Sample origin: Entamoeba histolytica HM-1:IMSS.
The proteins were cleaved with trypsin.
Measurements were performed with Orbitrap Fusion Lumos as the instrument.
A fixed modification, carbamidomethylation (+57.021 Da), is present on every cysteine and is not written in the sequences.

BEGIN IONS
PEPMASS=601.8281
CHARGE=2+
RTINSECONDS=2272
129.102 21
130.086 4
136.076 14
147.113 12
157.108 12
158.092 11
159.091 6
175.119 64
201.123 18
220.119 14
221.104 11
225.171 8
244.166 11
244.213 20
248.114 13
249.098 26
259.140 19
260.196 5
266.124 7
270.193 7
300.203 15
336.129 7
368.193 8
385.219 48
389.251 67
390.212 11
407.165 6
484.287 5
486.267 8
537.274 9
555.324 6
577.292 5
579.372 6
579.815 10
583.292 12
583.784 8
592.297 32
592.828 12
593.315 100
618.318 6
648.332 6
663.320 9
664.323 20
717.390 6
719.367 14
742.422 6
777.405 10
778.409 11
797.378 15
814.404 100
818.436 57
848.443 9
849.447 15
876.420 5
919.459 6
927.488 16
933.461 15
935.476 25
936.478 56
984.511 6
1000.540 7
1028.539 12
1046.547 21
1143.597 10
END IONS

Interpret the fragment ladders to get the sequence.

Neutral mass 1201.642 Da (precursor m/z 601.8281, 2+).

y fragments, read from the C-terminus, starting with one water and one proton (19.018):
y1 175.119: +156.101 = R
y3 389.251: +214.132 = perhaps L/I + T (order unknown)
y ion 648.332: +259.081 = perhaps C(+57.02) + V, or M + Q (order unknown)
y ion 719.367: +71.035 = A
y ion 818.436: +99.069 = V
y ion 933.461: +115.025 = D
y ion 1046.547: +113.086 = L/I
From the final y ion to the whole peptide (MH+): 156.10 = R

b ladder from the N-terminus, baseline proton = 1.007:
b2 270.193: +269.186 = perhaps L/I + R (order unknown)
b3 385.219: +115.026 = D
b4 484.287: +99.068 = V
b5 555.324: +71.037 = A
b ion 814.404: +259.080 = perhaps C(+57.02) + V, or M + Q (order unknown)
b ion 927.488: +113.084 = L/I
b ion 1028.539: +101.051 = T
End of the b ladder to MH+ - H2O: 156.10 = R

From these steps alone: RLDVA<259.080>LTR. I and L are not distinguished.

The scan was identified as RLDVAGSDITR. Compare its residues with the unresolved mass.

GSD weighs 259.080, for the gap of 259.080.
Whole peptide: calculated 1201.641 Da, measured 1201.642.

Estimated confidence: 0.99
Assigned peaks:
- y1, 175.12
- y3, 389.25
- y6, 648.33
- y7, 719.37
- y8, 818.44
- y9, 933.46
- y10, 1046.55
- b2, 270.19
- b3, 385.22
- b4, 484.29
- b5, 555.32
- b8, 814.40
- b9, 927.49
- b10, 1028.54
- y1-H2O, 157.11
- y1-NH3, 158.09
- y2-NH3, 259.14
- y4-H2O, 486.27
- b3-NH3, 368.19
- b8-NH3, 797.38
- a10, 1000.54
- precursor-H2O^2, 592.83
- precursor-NH3^2, 593.32